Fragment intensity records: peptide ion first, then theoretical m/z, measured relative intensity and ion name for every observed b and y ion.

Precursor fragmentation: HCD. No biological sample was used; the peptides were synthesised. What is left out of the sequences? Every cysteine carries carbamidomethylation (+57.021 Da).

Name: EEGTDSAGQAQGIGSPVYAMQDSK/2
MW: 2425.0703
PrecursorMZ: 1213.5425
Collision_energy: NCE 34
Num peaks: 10
234.14 40 y2
349.17 35 y3
477.23 26 y4
608.27 53 y5
679.31 79 y6
842.37 87 y7
1038.49 100 y9
1182.55 80 y11
1352.65 49 y13
1551.75 31 y15

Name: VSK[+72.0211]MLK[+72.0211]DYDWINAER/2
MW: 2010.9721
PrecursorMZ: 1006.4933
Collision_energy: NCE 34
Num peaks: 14
175.12 100 y1
304.16 11 y2
375.20 18 y3
387.22 43 b3
489.24 46 y4
518.26 11 b4
602.33 26 y5
788.40 92 y6
903.43 29 y7
1066.50 65 y8
1181.52 94 y9
1381.64 82 y10
1494.72 55 y11
1625.76 32 y12

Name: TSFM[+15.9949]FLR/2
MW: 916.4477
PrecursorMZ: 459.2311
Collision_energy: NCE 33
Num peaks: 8
175.12 100 y1
189.09 26 b2
288.20 17 y2
365.19 10 y5^2
435.27 58 y3
582.31 46 y4
729.38 25 y5
816.41 17 y6

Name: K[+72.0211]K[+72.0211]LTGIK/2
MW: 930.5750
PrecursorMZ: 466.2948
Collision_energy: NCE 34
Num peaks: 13
147.11 91 y1
260.20 15 y2
317.22 36 y3
336.70 1 b5^2
366.24 2 y6^2
401.24 65 b2
418.27 58 y4
514.32 27 b3
531.35 100 y5
615.37 6 b4
672.39 24 b5
731.47 76 y6
785.48 5 b6

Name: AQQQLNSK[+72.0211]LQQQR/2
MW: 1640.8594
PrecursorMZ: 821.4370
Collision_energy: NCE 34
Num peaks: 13
175.12 27 y1
200.10 35 b2
328.16 17 b3
431.24 26 y3
456.22 13 b4
559.29 32 y4
672.38 33 y5
872.49 23 y6
959.53 52 y7
1073.57 100 y8
1186.65 60 y9
1314.71 38 y10
1442.77 21 y11

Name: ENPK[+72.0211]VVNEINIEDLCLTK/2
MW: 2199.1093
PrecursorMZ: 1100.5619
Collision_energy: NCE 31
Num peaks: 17
147.11 16 y1
244.09 60 b2
248.16 38 y2
361.24 27 y3
541.26 100 b4
548.29 1 b9^2
609.82 2 y10^2
640.33 48 b5
726.37 8 b12^2
739.40 58 b6
780.90 6 y13^2
853.44 17 b7
878.43 3 y7
982.48 30 b8
1095.57 20 b9
1105.56 2 y9
1347.68 2 y11

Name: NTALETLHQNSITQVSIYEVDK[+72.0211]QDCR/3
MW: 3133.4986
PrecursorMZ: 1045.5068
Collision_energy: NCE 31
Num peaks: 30
175.12 46 y1
216.10 94 b2
287.14 80 b3
400.22 51 b4
450.18 4 y3
496.73 1 y7^2
529.26 51 b5
561.78 9 b10^2
605.30 71 b11^2
642.78 5 y9^2
661.84 35 b12^2
712.36 43 b13^2
743.39 19 b7
776.39 82 b14^2
825.93 78 b15^2
869.44 20 b16^2
880.45 15 b8
906.93 2 y14^2
925.98 2 b17^2
1007.52 10 b18^2
1008.51 18 b9
1064.00 1 y17^2
1209.59 69 b11
1303.63 10 y21^2
1322.67 100 b12
1423.72 20 b13
1551.78 21 b14
1650.84 30 b15
1737.88 5 b16
1850.96 1 b17

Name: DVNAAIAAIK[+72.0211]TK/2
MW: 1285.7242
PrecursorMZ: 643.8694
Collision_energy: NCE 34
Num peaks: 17
147.11 10 y1
215.10 34 b2
248.16 13 y2
329.15 57 b3
400.18 46 b4
448.28 52 y3
471.22 22 b5
561.36 27 y4
584.30 4 b6
632.40 40 y5
655.34 2 b7
703.43 100 y6
726.38 2 b8
816.52 85 y7
887.56 64 y8
958.59 21 y9
1072.64 23 y10

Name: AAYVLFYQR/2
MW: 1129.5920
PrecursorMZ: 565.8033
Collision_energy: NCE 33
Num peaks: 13
143.08 8 b2
175.12 21 y1
303.18 4 y2
306.14 39 b3
363.70 1 y5^2
405.21 7 b4
466.24 21 y3
518.30 2 b5
613.31 63 y4
726.39 100 y5
825.46 43 y6
988.53 20 y7
1059.56 2 y8